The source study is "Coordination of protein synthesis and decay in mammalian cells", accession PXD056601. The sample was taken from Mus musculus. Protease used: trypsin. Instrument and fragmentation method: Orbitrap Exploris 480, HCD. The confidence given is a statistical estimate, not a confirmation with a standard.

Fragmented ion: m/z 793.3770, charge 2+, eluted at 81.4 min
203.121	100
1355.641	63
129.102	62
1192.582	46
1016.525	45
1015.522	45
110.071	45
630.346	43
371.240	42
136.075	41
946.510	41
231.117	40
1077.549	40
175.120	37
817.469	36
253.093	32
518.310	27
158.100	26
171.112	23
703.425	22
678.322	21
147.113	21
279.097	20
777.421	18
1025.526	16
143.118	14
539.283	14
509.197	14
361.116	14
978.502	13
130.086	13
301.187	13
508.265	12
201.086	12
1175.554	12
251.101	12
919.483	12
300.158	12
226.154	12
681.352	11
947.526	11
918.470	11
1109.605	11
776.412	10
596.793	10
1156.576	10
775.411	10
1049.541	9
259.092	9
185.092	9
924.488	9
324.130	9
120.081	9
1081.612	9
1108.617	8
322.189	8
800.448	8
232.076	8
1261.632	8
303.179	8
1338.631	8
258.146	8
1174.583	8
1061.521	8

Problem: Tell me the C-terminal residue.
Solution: R (arginine).

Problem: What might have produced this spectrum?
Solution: MVYDMENGKFPVR [near certain, 99%]

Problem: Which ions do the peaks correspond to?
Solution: {"y1": 175.12, "y3": 371.24, "y4": 518.31, "y6": 703.43, "y7": 817.47, "y8": 946.51, "y9": 1077.55, "y9(2+)": 539.28, "y10": 1192.58, "y10(2+)": 596.79, "y11": 1355.64, "y11(2+)": 678.32, "b2": 231.12, "y7-NH3": 800.45, "y10-H2O": 1174.58, "y10-NH3": 1175.55, "y11-NH3": 1338.63, "a2": 203.12, "YD-CO internal": 251.10, "YD internal": 279.10, "imm(F)": 120.08, "imm(Y)": 136.08}

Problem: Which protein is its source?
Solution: Nicastrin (Ncstn, P57716), residues 342 to 354.

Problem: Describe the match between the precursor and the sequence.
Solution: From the calculated m/z, 793.3787, an error of -2.2 ppm follows.

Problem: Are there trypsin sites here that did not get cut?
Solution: missed=1; after K9.

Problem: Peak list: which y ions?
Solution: y1, y3, y4, y6, y7, y8, y9, y10 and y11.